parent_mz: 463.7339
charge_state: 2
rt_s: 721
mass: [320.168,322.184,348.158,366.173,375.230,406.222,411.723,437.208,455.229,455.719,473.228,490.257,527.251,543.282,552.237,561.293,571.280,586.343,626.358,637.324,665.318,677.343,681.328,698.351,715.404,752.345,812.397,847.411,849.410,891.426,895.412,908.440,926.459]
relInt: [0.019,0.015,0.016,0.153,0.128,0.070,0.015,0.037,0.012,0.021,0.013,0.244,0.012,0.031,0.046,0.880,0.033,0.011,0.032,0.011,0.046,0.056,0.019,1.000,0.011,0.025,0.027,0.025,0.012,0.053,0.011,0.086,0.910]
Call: DLHADLSR (0.99)
Modified residues: none
Monoisotopic mass: 925.4617 Da
Error: -9.2 ppm
Intensity explained: 89%
Cleavages seen: 7 of 7
Measured neutral mass: 925.453 Da
Explained peaks: 698.351 -> y(6) | 926.459 -> precursor | 561.293 -> y(5) | 490.257 -> y(4) | 366.173 -> b(3) | 375.230 -> y(3) | 406.222 -> y(7)(2+) | 665.318 -> b(6) | 552.237 -> b(5) | 437.208 -> b(4) | 543.282 -> y(5)-H2O | 752.345 -> b(7) | 681.328 -> y(6)-NH3 | 348.158 -> b(3)-H2O | 322.184 -> LHA internal | 473.228 -> y(4)-NH3 | 637.324 -> a(6)

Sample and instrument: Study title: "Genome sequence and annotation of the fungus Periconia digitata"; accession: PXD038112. Species of origin: Periconia digitata. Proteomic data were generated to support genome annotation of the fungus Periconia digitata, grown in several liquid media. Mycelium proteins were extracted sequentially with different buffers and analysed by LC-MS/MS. Conditions of this sample: strain: Y3 (CNCM I-4278); material: mycelium. Cleavage enzyme: trypsin. For these measurements the instrument was timsTOF Pro.